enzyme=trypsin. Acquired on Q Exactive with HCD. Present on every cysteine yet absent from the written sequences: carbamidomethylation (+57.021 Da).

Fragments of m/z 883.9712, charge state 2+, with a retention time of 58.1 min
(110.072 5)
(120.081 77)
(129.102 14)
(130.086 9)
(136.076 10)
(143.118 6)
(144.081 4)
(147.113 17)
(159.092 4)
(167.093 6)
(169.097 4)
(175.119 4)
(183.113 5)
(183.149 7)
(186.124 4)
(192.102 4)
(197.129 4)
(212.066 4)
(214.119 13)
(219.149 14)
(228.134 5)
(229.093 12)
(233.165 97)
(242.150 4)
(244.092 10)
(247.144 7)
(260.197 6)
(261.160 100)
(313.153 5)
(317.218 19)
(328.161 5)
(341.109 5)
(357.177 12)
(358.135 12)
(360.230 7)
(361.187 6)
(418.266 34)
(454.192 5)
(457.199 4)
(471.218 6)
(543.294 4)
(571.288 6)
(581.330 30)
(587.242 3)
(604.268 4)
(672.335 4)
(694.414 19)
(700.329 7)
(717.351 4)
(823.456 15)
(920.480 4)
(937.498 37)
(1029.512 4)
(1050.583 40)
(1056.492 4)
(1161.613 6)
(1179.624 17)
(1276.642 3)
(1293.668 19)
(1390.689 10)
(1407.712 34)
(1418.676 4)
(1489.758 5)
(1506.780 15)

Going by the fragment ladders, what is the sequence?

The precursor at m/z 883.9712 with charge 2+ has a neutral mass of 1765.928 Da.

Reading the y ions from the C-terminus, with water plus a proton (19.018) as the start:
y1 147.113: +128.095 = K
y2 260.197: +113.084 = L/I
y3 317.218: +57.021 = G
y4 418.266: +101.048 = T
y5 581.330: +163.064 = Y
y6 694.414: +113.084 = L/I
y7 823.456: +129.042 = E
y8 937.498: +114.042 = N
y9 1050.583: +113.085 = L/I
y10 1179.624: +129.041 = E
y11 1293.668: +114.044 = N
y12 1407.712: +114.044 = N
y13 1506.780: +99.068 = V
Last y ion to MH+: 260.16 = a gap that fits F + L/I (order open)

The b ladder begins at 1.007 (a proton) and is read from the N-terminus:
b2 261.160: +260.153 = a gap that fits F + L/I (order open)
b3 360.230: +99.070 = V
b? 717.351: +357.121 = an unassigned stretch

Combined: <260.153>VNNELNELYTGLK. These steps give only the mass of each gap. L stands for leucine or isoleucine, which have the same mass.

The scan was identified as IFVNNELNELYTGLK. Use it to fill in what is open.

260.153: IF, 260.152 by calculation
Its calculated mass is 1765.925 Da, and the precursor gives 1765.928.

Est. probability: 99%
Fragment matches:
120.081  F immonium
129.102  y1-H2O
130.086  y1-NH3
136.076  Y immonium
147.113  y1
186.124  int VN-CO
214.119  int VN
219.149  int FV-CO
228.134  int LN
229.093  int NN
233.165  a2
244.092  int NE
247.144  int FV
260.197  y2
261.160  b2
317.218  y3
328.161  int VNN
357.177  int NEL
358.135  int NNE
360.230  b3
361.187  int FVN
418.266  y4
471.218  int NNEL
571.288  b5-NH3
581.330  y5
694.414  y6
700.329  b6-NH3
717.351  b6
823.456  y7
920.480  y8-NH3
937.498  y8
1050.583  y9
1056.492  b9-NH3
1161.613  y10-H2O
1179.624  y10
1276.642  y11-NH3
1293.668  y11
1390.689  y12-NH3
1407.712  y12
1506.780  y13